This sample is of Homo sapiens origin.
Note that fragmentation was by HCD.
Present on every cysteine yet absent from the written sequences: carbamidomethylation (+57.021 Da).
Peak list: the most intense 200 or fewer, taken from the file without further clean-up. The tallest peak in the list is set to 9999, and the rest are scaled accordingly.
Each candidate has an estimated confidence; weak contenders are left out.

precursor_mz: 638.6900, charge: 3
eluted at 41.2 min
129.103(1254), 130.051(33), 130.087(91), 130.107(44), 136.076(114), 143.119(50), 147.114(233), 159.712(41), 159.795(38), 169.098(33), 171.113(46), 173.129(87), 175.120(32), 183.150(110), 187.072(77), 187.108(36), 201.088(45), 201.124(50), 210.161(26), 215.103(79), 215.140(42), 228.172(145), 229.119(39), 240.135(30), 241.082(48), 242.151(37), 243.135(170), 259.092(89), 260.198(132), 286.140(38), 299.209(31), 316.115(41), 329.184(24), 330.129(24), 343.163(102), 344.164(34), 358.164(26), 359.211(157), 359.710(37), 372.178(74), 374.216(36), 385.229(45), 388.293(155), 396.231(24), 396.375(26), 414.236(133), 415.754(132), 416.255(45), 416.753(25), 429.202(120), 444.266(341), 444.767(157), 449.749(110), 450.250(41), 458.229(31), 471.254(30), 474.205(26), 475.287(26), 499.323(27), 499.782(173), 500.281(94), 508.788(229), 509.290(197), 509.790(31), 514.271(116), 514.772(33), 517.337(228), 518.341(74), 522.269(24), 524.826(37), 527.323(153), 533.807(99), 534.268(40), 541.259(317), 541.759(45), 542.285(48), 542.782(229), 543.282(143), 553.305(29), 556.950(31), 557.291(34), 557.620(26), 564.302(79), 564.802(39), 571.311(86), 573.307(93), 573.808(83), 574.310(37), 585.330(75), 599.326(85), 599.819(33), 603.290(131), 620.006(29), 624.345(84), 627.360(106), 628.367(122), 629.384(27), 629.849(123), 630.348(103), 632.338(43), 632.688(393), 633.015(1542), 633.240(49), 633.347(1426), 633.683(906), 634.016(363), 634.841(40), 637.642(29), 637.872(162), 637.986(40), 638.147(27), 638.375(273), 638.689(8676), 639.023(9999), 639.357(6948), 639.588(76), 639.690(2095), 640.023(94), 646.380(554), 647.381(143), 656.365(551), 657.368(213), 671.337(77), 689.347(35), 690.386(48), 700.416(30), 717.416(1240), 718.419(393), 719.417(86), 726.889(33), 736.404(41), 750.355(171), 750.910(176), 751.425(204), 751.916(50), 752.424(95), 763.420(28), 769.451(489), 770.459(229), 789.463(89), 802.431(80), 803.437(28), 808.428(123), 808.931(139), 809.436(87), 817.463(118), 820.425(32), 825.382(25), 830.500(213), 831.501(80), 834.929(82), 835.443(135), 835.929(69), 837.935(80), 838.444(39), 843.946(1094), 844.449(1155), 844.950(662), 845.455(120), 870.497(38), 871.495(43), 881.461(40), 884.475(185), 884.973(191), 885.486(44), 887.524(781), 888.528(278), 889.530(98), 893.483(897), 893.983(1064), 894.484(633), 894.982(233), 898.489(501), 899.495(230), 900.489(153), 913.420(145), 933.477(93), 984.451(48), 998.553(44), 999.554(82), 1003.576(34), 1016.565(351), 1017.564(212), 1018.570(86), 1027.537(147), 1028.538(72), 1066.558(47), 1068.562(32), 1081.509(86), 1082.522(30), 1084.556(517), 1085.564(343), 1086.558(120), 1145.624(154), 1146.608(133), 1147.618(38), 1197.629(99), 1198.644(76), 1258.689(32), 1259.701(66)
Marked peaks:
147.114 → y1
260.198 → y2
388.293 → y3
517.337 → y4
646.380 → y5
717.416 → y6
359.211 → y6++
830.500 → y7
415.754 → y7++
887.524 → y8
444.266 → y8++
1016.565 → y9
508.788 → y9++
573.307 → y10++
1258.689 → y11
629.849 → y11++
750.910 → y13++
808.428 → y14++
843.946 → y15++
893.483 → y16++
228.172 → b2
299.209 → b3
414.236 → b4
527.323 → b5
656.365 → b6
769.451 → b7
385.229 → b7++
898.489 → b8
449.749 → b8++
1027.537 → b9
514.271 → b9++
1084.556 → b10
542.782 → b10++
1197.629 → b11
599.326 → b11++
634.841 → b12++
884.475 → b16++
129.103 → y1-H2O
130.087 → y1-NH3
499.323 → y4-H2O
628.367 → y5-H2O
870.497 → y8-NH3
998.553 → y9-H2O
499.782 → y9-H2O++
564.302 → y10-H2O++
210.161 → b2-H2O
881.461 → b8-NH3
534.268 → b10-NH3++
632.688 → p-H2O+++
633.015 → p-NH3+++
638.689 → p+++
143.119 → internal VA-CO
171.113 → internal VA
187.072 → internal AD
201.088 → internal AE
201.124 → internal DL-CO
215.140 → internal LE-CO
229.119 → internal DL
241.082 → internal EE-H2O
242.151 → internal GLA
243.135 → internal LE
259.092 → internal EE
286.140 → internal VAD
316.115 → internal EEG
330.129 → internal AEE
358.164 → internal DLE
372.178 → internal ELE
429.202 → internal ADLE
458.229 → internal AEEK
130.107 → y1-H2O 13C
359.710 → y6++ 13C
416.255 → y7++ 13C
416.753 → y7++ 13C2
444.767 → y8++ 13C
450.250 → b8++ 13C
500.281 → y9-H2O++ 13C
509.290 → y9++ 13C
509.790 → y9++ 13C2
514.772 → b9++ 13C
518.341 → y4 13C
543.282 → b10++ 13C
564.802 → y10-H2O++ 13C
573.808 → y10++ 13C
574.310 → y10++ 13C2
630.348 → y11++ 13C
633.347 → p-NH3+++ 13C
633.683 → p-NH3+++ 13C2
634.016 → p-NH3+++ 13C3
639.023 → p+++ 13C
639.357 → p+++ 13C2
639.690 → p+++ 13C3
647.381 → y5 13C
657.368 → b6 13C
718.419 → y6 13C
719.417 → y6 13C2
770.459 → b7 13C
808.931 → y14++ 13C
809.436 → y14++ 13C2
831.501 → y7 13C
844.449 → y15++ 13C
844.950 → y15++ 13C2
845.455 → y15++ 13C3
884.973 → b16++ 13C
888.528 → y8 13C
889.530 → y8 13C2
893.983 → y16++ 13C
894.484 → y16++ 13C2
894.982 → y16++ 13C3
899.495 → b8 13C
1017.564 → y9 13C
1018.570 → y9 13C2
1028.538 → b9 13C
1085.564 → b10 13C
Shortlist:
1) KVADLELEEGLAEEKLK, 0.99
Molecular formula: C84H144N20O30; Matched intensity: 90%; Backbone bonds with an ion: 16 of 16; Protein: Calcium/calmodulin-dependent protein kinase type IV (CAMK4, Q16566); Residues: 426-442; Neutral mass: 1913.048 Da